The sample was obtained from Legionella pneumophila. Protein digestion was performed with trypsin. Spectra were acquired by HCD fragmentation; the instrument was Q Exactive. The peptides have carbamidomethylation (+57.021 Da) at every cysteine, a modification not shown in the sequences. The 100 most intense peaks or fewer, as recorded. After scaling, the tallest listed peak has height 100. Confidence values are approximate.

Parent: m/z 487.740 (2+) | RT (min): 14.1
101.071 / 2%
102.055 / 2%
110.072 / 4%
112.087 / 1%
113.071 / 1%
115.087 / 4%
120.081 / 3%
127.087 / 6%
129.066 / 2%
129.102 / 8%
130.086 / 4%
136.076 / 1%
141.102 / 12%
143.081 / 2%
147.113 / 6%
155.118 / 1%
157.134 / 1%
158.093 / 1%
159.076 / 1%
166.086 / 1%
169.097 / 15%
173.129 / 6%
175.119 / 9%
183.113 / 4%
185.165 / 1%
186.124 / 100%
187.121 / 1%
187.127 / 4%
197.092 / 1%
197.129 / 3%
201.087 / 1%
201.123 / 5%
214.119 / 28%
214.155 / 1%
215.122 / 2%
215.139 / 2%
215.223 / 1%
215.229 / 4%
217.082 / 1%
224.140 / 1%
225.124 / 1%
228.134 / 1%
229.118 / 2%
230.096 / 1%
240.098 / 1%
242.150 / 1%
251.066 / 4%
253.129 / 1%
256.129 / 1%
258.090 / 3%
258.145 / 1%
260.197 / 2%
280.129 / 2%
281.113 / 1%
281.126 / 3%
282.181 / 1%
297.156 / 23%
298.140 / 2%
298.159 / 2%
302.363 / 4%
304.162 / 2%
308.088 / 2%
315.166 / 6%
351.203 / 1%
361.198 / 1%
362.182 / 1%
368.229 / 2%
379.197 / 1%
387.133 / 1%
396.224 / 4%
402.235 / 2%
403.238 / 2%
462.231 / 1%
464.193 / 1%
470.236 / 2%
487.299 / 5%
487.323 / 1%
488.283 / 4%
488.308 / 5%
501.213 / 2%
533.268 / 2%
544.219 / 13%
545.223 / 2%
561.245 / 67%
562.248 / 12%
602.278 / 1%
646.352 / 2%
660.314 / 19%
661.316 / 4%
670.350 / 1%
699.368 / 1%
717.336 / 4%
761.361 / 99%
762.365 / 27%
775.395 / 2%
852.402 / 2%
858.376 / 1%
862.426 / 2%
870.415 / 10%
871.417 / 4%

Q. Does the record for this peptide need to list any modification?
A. No, there is none to report.

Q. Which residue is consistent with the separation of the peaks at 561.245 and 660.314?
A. It works out to 99.069, which fits valine (V) (residue mass 99.068).

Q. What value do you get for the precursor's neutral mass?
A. Multiplying (m/z − 1.00728) by 2 gives a neutral mass of 973.465 Da.

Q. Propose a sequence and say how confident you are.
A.
1. NVTVPCER	99%

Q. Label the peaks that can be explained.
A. 186.124 a2+, 761.361 y6+, 561.245 y4+, 214.119 b2+, 762.365 y6+ 13C, 297.156 b3-H2O+, 660.314 y5+, 544.219 y4-NH3+, 562.248 y4+ 13C, 175.119 y1+, 315.166 b3+, 173.129 internal VT-CO, 201.123 internal VT, 187.127 a2+ 13C, 661.316 y5+ 13C, 183.113 internal VT-H2O, 396.224 b4-H2O+, 281.126 y4++, 258.090 internal PC, 197.129 internal VP, 215.122 b2+ 13C, 298.159 b3-H2O+ 13C, 298.140 b3-NH3+, 102.055 imm. E, 304.162 y2+, 545.223 y4-NH3+ 13C, 197.092 b2-NH3+, 464.193 y3+, 387.133 internal PCE, 230.096 internal PC-CO, 112.087 imm. R-NH3, 158.093 y1-NH3+

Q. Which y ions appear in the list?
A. y1, y2, y3, y4, y5 and y6.